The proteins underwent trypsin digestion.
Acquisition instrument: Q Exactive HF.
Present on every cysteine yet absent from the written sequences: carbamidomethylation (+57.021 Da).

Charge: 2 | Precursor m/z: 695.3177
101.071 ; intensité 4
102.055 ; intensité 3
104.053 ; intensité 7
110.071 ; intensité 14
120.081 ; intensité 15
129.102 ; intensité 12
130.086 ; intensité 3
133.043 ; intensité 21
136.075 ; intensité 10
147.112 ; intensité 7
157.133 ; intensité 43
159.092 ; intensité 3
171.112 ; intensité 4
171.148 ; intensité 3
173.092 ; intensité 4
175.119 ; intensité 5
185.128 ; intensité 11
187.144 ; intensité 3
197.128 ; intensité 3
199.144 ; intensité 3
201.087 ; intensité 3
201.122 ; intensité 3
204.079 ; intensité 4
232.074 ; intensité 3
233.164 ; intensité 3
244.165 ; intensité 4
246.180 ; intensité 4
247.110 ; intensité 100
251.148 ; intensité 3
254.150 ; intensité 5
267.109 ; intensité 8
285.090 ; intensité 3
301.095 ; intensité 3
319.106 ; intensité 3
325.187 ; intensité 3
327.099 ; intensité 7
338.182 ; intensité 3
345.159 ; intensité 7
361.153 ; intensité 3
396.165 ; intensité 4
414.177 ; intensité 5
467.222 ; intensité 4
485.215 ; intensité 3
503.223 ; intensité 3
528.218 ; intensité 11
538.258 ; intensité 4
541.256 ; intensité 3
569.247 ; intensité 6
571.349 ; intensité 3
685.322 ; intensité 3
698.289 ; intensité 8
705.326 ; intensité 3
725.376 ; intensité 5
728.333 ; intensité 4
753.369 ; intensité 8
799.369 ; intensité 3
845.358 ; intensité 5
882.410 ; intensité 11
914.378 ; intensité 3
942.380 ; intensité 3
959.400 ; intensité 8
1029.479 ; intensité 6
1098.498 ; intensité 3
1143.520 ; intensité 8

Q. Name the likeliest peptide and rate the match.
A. AICASLHEFNPM (secure)

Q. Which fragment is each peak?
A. 102.055 is imm. E, 104.053 is imm. M, 110.071 is imm. H, 120.081 is imm. F, 133.043 is imm. C(cam), 157.133 is a2, 185.128 is b2, 201.122 is internal-SL, 204.079 is internal-CA-CO, 232.074 is internal-CA, 247.110 is y2, 251.148 is internal-LH, 267.109 is internal-HE, 301.095 is internal-CAS-H2O, 319.106 is internal-CAS, 338.182 is internal-SLH, 345.159 is b3, 361.153 is y3, 396.165 is internal-HEF-H2O, 414.177 is internal-HEF, 467.222 is internal-SLHE, 485.215 is b5-H2O, 503.223 is b5, 528.218 is internal-HEFN, 725.376 is a7, 753.369 is b7, 882.410 is b8, 1029.479 is b9, 1143.520 is b10